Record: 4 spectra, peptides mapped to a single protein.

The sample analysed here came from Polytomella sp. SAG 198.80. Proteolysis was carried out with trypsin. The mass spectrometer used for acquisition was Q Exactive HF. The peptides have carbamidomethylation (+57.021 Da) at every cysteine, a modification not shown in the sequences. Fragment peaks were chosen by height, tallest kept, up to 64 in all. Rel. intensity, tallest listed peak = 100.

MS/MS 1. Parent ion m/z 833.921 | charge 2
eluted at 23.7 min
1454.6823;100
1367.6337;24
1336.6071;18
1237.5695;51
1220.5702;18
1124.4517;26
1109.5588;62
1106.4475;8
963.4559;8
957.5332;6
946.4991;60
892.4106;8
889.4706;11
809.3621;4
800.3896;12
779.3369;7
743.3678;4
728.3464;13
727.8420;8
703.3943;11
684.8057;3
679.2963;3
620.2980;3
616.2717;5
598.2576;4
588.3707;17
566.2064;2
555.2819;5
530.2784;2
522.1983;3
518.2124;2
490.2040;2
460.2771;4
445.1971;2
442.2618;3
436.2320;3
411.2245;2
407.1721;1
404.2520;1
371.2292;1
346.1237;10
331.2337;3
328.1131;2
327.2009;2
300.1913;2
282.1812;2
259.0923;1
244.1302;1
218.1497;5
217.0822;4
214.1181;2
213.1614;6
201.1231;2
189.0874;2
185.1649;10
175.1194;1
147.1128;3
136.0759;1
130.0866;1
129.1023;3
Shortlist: {"VLSEEYGWDKEIAK": 0.99}
Peak identities: y1 = 147.1128 | y2 = 218.1497 | y3 = 331.2337 | y4 = 460.2771 | y5 = 588.3707 | y6 = 703.3943 | y7 = 889.4706 | y8 = 946.4991 | y9 = 1109.5588 | y9(2+) = 555.2819 | y11 = 1367.6337 | y12 = 1454.6823 | y12(2+) = 727.8420 | b2 = 213.1614 | b3 = 300.1913 | b11 = 1336.6071 | y1-H2O = 129.1023 | y1-NH3 = 130.0866 | y2-NH3 = 201.1231 | y4-H2O = 442.2618 | y7-H2O(2+) = 436.2320 | b3-H2O = 282.1812 | b4-H2O = 411.2245 | a2 = 185.1649 | int. SE-CO = 189.0874 | int. SE = 217.0822 | int. DK = 244.1302 | int. EE = 259.0923 | int. SEE-H2O = 328.1131 | int. SEE = 346.1237 | int. KEI = 371.2292 | int. YGW = 407.1721 | int. YGWD = 522.1983 | imm Y = 136.0759 | y12(2+) 13C = 728.3464

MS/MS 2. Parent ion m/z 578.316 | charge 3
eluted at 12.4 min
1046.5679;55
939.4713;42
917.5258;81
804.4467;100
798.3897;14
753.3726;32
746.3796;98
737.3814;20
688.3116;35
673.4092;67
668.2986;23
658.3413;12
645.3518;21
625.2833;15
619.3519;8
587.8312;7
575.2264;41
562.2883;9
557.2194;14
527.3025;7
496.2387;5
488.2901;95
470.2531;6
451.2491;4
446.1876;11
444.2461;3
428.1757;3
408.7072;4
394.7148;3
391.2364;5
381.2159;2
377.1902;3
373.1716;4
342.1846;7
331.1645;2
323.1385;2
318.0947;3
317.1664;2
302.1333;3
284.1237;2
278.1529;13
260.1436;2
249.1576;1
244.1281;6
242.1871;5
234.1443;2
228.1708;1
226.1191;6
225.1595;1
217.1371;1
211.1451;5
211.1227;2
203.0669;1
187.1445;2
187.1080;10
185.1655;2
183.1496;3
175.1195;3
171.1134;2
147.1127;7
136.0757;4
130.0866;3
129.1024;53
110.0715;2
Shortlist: {"LKSDDKELMGKPLMK": 0.99}
Peak identities: y1 = 147.1127 | y2 = 278.1529 | y3 = 391.2364 | y4 = 488.2901 | y6 = 673.4092 | y7 = 804.4467 | y8 = 917.5258 | y9 = 1046.5679 | y10(2+) = 587.8312 | y11(2+) = 645.3518 | y13(2+) = 746.3796 | b2 = 242.1871 | b4 = 444.2461 | b7(2+) = 408.7072 | y1-H2O = 129.1024 | y1-NH3 = 130.0866 | y2-H2O = 260.1436 | y13-H2O(2+) = 737.3814 | b2-NH3 = 225.1595 | b7-H2O = 798.3897 | int. PL-CO = 183.1496 | int. SD = 203.0669 | int. PL = 211.1451 | int. DK = 244.1281 | int. MGK = 317.1664 | int. SDD = 318.0947 | int. PLM = 342.1846 | int. DKE = 373.1716 | int. KSDD = 446.1876

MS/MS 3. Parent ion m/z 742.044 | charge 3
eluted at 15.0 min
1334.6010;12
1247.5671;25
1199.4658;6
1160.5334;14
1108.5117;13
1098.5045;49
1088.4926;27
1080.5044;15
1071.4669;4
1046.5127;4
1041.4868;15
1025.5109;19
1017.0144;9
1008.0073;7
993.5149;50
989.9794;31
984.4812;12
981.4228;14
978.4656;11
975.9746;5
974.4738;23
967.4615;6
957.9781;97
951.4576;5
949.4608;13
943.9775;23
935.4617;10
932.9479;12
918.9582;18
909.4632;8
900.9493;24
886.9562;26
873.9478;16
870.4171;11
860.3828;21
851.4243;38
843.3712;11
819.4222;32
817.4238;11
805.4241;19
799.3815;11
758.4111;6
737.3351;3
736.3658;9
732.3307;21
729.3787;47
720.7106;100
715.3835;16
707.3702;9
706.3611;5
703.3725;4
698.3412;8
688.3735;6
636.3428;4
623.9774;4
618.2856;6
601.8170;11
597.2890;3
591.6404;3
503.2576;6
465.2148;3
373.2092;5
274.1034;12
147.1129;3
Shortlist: {"RGVVFEETQRPGTPM[Oxidation]YNVK": 0.99}
Peak identities: y1 = 147.1129 | b6 = 688.3735 | b7 = 817.4238 | b9 = 1046.5127 | b10(2+) = 601.8170 | b13(2+) = 729.3787 | b15(2+) = 851.4243 | b16(2+) = 932.9479 | b17(2+) = 989.9794 | y6-CH4SO = 703.3725 | y18-H2O(2+) = 1025.5109 | precursor-CH4SO(3+) = 720.7106 | precursor-NH3(3+) = 736.3658
Probably mixed in: TGDLGGNATTSDFTK/2 at m/z 742.85, with b3 = 274.1034 | y5 = 597.2890 | y7 = 799.3815 | y8 = 870.4171 | y10 = 1041.4868 | y11 = 1098.5045

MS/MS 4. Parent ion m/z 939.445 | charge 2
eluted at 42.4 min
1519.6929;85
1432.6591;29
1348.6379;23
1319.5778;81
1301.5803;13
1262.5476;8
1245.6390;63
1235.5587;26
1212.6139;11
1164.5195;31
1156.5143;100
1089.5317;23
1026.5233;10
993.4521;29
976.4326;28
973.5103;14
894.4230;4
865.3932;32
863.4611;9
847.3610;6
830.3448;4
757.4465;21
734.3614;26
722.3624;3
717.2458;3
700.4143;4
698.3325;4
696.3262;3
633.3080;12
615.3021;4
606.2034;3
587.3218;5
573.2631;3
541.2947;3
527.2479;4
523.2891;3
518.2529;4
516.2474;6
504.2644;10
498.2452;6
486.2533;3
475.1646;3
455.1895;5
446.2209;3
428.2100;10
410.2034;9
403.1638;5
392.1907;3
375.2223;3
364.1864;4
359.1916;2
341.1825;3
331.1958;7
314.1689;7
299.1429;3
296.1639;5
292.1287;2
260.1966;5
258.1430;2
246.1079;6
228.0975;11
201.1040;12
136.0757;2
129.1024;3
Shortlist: {"STGISLYYQMTEEDLK": 0.99}
Peak identities: y2 = 260.1966 | y3 = 375.2223 | y4 = 504.2644 | y5 = 633.3080 | y7 = 865.3932 | y8 = 993.4521 | y9 = 1156.5143 | y10 = 1319.5778 | y11 = 1432.6591 | y12 = 1519.6929 | b3 = 246.1079 | b4 = 359.1916 | b5 = 446.2209 | b7 = 722.3624 | y1-H2O = 129.1024 | y4-H2O = 486.2533 | y5-H2O = 615.3021 | y8-NH3 = 976.4326 | b3-H2O = 228.0975 | b4-H2O = 341.1825 | b5-H2O = 428.2100 | b6-H2O = 541.2947 | a4 = 331.1958 | int. GIS = 258.1430 | int. YQ = 292.1287 | int. SLY = 364.1864 | int. YYQ = 455.1895 | int. TEED = 475.1646 | int. SLYY = 527.2479 | imm Y = 136.0757

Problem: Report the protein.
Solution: Elongation factor Tu, chloroplastic (PPAR00522_LOCUS3207, A0A6U0UDS7, Polytomella parva).

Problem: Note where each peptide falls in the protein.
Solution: STGISLYYQMTEEDLK (72-87), LKSDDKELMGKPLMK (307-321), VLSEEYGWDKEIAK (621-634), RGVVFEETQRPGTPMYNVK (754-772).

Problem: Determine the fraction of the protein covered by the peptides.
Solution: Of 845 residues, they cover 64 (8%).